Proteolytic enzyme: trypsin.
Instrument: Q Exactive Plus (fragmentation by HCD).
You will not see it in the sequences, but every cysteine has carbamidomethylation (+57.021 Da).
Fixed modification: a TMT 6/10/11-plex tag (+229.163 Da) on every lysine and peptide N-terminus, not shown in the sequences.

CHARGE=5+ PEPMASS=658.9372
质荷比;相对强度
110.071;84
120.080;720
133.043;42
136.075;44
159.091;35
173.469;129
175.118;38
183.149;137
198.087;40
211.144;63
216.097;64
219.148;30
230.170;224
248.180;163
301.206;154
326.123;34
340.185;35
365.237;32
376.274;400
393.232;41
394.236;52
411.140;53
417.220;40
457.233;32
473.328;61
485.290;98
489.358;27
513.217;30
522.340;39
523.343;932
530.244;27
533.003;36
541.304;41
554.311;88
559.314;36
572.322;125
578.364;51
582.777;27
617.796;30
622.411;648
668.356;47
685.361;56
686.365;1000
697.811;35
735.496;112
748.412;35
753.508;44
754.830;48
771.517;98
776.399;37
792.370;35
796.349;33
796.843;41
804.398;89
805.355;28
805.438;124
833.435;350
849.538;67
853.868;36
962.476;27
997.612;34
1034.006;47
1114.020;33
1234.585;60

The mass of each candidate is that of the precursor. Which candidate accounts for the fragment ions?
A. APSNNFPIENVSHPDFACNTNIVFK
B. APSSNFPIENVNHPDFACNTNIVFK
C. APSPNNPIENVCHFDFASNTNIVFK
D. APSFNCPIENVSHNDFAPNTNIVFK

B

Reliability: 0.99
Annotation: 376.274 y(1), 523.343 y(2), 622.411 y(3), 735.496 y(4), 849.538 y(5), 301.206 b(1), 485.290 b(3), 572.322 b(4), 686.365 b(5), 833.435 b(6), 1034.006 b(17)++, 1114.020 b(18)++, 554.311 b(4)-H2O, 668.356 b(5)-H2O, 805.438 a(6), 183.149 internal PI-CO, 198.087 internal NT-H2O, 211.144 internal PI, 216.097 internal NT, 340.185 internal PIE, 110.071 immonium H, 120.080 immonium F, 133.043 immonium C(cam), 230.170 whole tag